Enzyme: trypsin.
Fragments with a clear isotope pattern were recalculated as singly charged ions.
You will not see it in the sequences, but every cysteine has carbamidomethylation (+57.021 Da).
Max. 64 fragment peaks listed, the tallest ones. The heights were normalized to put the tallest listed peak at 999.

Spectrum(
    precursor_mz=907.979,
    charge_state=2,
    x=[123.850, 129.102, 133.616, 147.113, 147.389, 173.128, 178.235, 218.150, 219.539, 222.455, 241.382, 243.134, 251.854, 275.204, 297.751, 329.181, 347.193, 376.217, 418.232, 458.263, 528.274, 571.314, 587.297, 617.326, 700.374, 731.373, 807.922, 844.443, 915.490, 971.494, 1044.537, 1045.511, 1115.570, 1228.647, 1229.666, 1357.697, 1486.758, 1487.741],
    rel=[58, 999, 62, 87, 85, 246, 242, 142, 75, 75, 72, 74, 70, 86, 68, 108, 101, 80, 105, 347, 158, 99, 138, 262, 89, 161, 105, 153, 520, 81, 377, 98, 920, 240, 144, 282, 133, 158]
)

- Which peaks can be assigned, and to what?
  129.102,y1-18
1115.570,y11
915.490,y9
1044.537,y10
458.263,b4
1357.697,y13
617.326,y6
173.128,a2
1228.647,y12
731.373,y7
528.274,y5-18
844.443,y8
218.150,y2
587.297,b5
1486.758,y14
329.181,y3-18
418.232,y4
807.922,y15^2+
347.193,y3
700.374,b6
147.113,y1
971.494,b9
243.134,EL internal

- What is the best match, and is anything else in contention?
  - SLKEELAEALNAQAEAK 0.99

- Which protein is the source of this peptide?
  A-kinase anchor protein 1, mitochondrial (LOC113506974, A0A7E5WYR7, Trichoplusia ni), residues 43 to 59.

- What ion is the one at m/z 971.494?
  That peak, m/z 971.494, is b9: the first 9 residues (SLKEELAEA), charge 1+.

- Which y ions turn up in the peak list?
  y1, y2, y3, y4, y6, y7, y8, y9, y10, y11, y12, y13, y14 and y15.